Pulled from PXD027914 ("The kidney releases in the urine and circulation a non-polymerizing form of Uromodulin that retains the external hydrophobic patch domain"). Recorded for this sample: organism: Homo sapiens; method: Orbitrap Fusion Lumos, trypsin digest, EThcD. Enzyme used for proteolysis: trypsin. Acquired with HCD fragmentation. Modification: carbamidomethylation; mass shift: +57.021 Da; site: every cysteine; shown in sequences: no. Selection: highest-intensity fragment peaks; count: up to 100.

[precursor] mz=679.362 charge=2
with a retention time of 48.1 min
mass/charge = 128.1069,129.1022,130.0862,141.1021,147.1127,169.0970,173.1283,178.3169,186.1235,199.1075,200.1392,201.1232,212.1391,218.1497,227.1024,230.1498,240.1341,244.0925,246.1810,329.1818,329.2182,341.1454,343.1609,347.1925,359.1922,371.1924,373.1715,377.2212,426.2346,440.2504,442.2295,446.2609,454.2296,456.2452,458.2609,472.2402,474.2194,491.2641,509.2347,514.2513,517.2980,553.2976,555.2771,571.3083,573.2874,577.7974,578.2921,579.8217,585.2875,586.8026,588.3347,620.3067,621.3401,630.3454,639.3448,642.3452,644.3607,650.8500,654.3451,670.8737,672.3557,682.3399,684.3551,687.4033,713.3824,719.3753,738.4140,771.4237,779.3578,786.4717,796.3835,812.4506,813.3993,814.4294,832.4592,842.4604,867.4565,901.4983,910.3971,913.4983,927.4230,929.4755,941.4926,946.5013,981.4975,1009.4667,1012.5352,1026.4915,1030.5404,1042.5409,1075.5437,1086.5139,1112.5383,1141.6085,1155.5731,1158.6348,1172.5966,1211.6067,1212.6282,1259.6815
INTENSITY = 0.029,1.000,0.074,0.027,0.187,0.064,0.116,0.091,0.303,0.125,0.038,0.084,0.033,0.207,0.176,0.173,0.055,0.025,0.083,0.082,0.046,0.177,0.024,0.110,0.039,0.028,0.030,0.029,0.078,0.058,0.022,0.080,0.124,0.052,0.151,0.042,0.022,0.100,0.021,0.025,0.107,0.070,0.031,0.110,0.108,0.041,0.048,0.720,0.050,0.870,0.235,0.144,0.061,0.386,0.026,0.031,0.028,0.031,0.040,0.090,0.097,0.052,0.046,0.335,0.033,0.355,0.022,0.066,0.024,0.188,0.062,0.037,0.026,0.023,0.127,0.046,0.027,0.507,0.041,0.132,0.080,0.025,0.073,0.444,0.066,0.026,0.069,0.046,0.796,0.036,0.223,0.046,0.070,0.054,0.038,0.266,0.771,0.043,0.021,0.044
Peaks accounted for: 147.11 = y1 +K; 246.18 = y2 +V; 377.22 = y3 +M; 491.26 = y4 +N; 620.31 = y5 +E; 719.38 = y6 +V; 832.46 = y7 +I; 946.50 = y8 +N; 1075.54 = y9 +E; 1172.60 = y10 +P; 586.80 = y10++; 650.85 = y11++ +K; 186.12 = b2 +GK; 639.34 = b6; 738.41 = b7 +V; 867.46 = b8 +E; 981.50 = b9 +N; 1112.54 = b10 +M; 1211.61 = b11 +V; 129.10 = y1-H2O; 130.09 = y1-NH3; 929.48 = y8-NH3; 1155.57 = y10-NH3; 577.80 = y10-H2O++; 578.29 = y10-NH3++; 169.10 = b2-NH3; 509.23 = b5-NH3; 621.34 = b6-H2O; 341.15 = internal PEN; 343.16 = internal VEN; 454.23 = internal PENI; 456.25 = internal ENIV; 553.30 = internal PENIV; 682.34 = internal PENIVE
Assignment: GKPENIVENMVK
Confidence: 0.99
Mods: none; Monoisotopic mass: 1356.7071 Da; Intensity explained: 45%; Backbone bonds with an ion: 11 of 11; Measured neutral mass: 1356.709 Da
Probable second peptide in the scan: VTKEDVVAAVEAK [z=2] - 201.12 = b2; 218.15 = y2; 329.22 = b3; 347.19 = y3; 446.26 = y4; 458.26 = b4; 517.30 = y5; 573.29 = b5; 588.33 = y6; 672.36 = b6; 687.40 = y7; 771.42 = b7; 786.47 = y8; 842.46 = b8; 901.50 = y9; 913.50 = b9; 1030.54 = y10; 1141.61 = b11; 1158.63 = y11; 1259.68 = y12